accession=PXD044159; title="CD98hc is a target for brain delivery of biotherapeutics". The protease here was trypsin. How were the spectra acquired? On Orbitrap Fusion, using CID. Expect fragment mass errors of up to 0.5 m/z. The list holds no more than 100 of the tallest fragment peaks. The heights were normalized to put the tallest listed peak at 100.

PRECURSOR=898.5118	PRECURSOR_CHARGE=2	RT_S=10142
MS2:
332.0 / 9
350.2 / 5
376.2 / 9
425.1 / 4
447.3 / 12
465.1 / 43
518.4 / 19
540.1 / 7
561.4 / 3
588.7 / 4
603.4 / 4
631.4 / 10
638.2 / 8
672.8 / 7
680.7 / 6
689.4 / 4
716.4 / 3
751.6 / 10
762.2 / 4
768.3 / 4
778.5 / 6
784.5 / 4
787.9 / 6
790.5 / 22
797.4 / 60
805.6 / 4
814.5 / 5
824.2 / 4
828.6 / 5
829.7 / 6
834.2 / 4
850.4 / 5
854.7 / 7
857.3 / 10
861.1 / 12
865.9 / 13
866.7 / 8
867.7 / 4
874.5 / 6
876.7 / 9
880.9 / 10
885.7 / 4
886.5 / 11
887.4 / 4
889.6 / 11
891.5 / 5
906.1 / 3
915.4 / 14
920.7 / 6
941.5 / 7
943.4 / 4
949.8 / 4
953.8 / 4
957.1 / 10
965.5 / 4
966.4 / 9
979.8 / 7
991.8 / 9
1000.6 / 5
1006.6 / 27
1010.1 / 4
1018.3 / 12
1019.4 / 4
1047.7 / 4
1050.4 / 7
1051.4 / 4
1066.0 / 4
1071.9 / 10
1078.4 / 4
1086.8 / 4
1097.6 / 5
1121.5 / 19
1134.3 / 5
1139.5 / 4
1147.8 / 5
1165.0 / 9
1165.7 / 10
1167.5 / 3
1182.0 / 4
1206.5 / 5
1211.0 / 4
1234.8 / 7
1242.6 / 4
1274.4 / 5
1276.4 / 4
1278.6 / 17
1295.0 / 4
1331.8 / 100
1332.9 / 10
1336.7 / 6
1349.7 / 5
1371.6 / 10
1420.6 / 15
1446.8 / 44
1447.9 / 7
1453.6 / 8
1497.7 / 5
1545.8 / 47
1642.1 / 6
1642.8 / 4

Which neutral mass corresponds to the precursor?
1795.009 Da [(m/z − 1.00728) × 2].

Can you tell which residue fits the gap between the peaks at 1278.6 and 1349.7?
The gap comes to 71.1. The residue that fits is alanine (A), residue mass 71.0.

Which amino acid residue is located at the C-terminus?
The residue is lysine (K).

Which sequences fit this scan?
HLVDPIDDLFLAAK(tmt)
Estimated probability: 0.99
Other contenders: none found

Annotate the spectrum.
y1 +K(tmt) (376.2), y2 +A (447.3), y3 +A (518.4), y4 +L (631.4), y5 +F (778.5), y6 +L (891.5), y7 +D (1006.6), y8 +D (1121.5), y9 +I (1234.8), y10 +P (1331.8), y11 +D (1446.8), y12 +V (1545.8), b3 +HLV (350.2), b4 +D (465.1), b7 +PID (790.5), b9 +DL (1018.3), b10 +F (1165.7), b11 +L (1278.6), b12 +A (1349.7), b13 +A (1420.6), y6-NH3 (874.5), b3-H2O (332.0), b9-H2O (1000.6), prec-H2O^2+ (889.6), b9 13C (1019.4), y10 13C (1332.9), y11 13C (1447.9)

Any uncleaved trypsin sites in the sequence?
Missed sites: 0.

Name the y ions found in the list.
y1, y2, y3, y4, y5, y6, y7, y8, y9, y10, y11 and y12.